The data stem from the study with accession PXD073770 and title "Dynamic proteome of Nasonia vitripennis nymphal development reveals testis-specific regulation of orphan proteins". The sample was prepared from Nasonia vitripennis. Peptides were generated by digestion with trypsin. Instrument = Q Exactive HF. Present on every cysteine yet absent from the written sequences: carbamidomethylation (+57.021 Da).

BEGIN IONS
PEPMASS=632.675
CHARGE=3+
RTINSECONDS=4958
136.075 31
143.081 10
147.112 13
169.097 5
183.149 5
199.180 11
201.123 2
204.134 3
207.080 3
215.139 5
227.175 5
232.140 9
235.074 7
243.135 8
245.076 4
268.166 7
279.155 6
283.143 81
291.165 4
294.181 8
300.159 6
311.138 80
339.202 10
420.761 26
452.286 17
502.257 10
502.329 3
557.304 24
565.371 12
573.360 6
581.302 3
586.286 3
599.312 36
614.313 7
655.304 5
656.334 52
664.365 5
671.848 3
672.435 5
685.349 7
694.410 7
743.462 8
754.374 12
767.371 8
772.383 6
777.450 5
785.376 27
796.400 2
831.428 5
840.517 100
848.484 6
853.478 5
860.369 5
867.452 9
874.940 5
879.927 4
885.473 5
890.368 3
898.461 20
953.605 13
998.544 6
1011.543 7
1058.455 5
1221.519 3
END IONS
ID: AAEGSGLVSILLEGPPNSGK
Match probability: 99%
Share of listed intensity explained: 29%; Neutral mass: 1895.003 Da; Order taken from the database: E3-L7, P16-N17
Fragment matches:
143.081  b2
147.112  y1
204.134  y2
291.165  y3
300.159  y6^2
502.257  y5
581.302  y6-H2O
586.286  b7
599.312  y6
656.334  y7
685.349  b8
754.374  b9-H2O
767.371  y8-H2O
772.383  b9
785.376  y8
867.452  b10-H2O
898.461  y9
998.544  b11
1011.543  y10